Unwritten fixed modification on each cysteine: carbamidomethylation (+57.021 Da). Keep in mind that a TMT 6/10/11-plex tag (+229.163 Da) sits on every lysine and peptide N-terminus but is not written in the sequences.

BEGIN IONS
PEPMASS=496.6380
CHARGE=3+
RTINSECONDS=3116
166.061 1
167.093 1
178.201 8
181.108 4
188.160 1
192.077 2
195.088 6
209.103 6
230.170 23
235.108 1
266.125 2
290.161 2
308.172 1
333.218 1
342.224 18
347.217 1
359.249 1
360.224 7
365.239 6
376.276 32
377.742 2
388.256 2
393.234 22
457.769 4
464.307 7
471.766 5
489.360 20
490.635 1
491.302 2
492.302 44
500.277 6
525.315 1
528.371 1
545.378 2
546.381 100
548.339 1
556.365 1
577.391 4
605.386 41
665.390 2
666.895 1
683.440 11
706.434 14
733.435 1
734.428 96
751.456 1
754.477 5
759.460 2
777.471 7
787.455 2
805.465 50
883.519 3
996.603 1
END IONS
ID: YVLEAHGLK
Confidence in the match: 99%
Other contenders: -
Modified residues: only the fixed ones
Error: +0.6 ppm
Matched intensity: 93%
Protein's organism: Mus musculus
Neutral mass: 1486.892 Da
Explained peaks:
y1 376.276
y2 489.360
y3 546.381
y4 683.440
y4(2+) 342.224
y5 754.477
y5(2+) 377.742
y6 883.519
y7 996.603
y8(2+) 548.339
b1 393.234
b2 492.302
b3 605.386
b4 734.428
b5 805.465
b6(2+) 471.766
b7(2+) 500.277
y1-NH3 359.249
y3-H2O 528.371
b5-H2O 787.455
a1 365.239
a2 464.307
a3 577.391
a4 706.434
a5 777.471
precursor-H2O(3+) 490.635
HG-CO internal 167.093
AH-CO internal 181.108
HG internal 195.088
AH internal 209.103
AHG internal 266.125
HGL internal 308.172
intact tag 230.170

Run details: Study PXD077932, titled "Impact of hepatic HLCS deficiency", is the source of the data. Source species: Mus musculus. Sample conditions: run type: fraction series; material: liver; genotype: Hlcs floxed; time: 24 h fasted; tmt mix: eGFP-injected control and iCre-injected Hlcs liver knockout; fraction: 11. Digestion enzyme: trypsin. The spectra come from Orbitrap Fusion Lumos, and fragmentation was by HCD.